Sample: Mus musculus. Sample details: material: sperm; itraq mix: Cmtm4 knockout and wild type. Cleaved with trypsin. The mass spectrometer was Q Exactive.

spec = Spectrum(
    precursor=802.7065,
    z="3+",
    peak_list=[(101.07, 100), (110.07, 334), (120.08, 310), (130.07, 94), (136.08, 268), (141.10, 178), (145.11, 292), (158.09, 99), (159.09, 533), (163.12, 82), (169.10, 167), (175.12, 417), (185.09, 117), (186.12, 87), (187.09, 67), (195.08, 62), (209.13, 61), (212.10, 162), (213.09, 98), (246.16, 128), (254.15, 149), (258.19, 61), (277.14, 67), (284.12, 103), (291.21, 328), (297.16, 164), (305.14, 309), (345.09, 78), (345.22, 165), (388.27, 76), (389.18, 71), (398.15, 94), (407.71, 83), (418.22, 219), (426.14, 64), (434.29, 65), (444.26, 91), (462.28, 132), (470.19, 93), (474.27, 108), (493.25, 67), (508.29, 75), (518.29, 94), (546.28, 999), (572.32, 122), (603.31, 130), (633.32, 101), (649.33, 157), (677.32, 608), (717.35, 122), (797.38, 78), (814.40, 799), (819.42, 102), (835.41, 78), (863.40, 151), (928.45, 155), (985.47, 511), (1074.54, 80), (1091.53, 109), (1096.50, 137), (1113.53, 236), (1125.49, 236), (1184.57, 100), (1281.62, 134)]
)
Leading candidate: [iTRAQ4plex]-C[Carbamidomethyl]IQMWFDPAQGNPNEEVAR - secure
Formula: C101[13C]3H156N29[15N]O32S2 | Matched intensity: 75% | Taxon: Mus musculus | Order not shown by the fragments: F6-D7
Marked peaks:
  101.07 imm. Q
  120.08 imm. F
  141.10 PA-CO internal
  145.11 whole tag
  158.09 y1-NH3+
  159.09 imm. W
  169.10 PA internal
  175.12 y1+
  185.09 DP-CO internal
  212.10 NP internal
  213.09 DP internal
  246.16 y2+
  277.14 a1+
  284.12 DPA internal
  297.16 PAQ internal
  305.14 b1+
  345.22 y3+
  407.71 y7++
  418.22 b2+
  470.19 PNEE internal
  474.27 y4+
  518.29 a3+
  546.28 b3+
  603.31 y5+
  649.33 a4+
  677.32 b4+
  717.35 y6+
  797.38 y7-NH3+
  814.40 y7+
  835.41 a5+
  863.40 b5+
  928.45 y8+
  985.47 y9+
  1096.50 y10-NH3+
  1113.53 y10+
  1125.49 b7+
  1184.57 y11+
  1281.62 y12+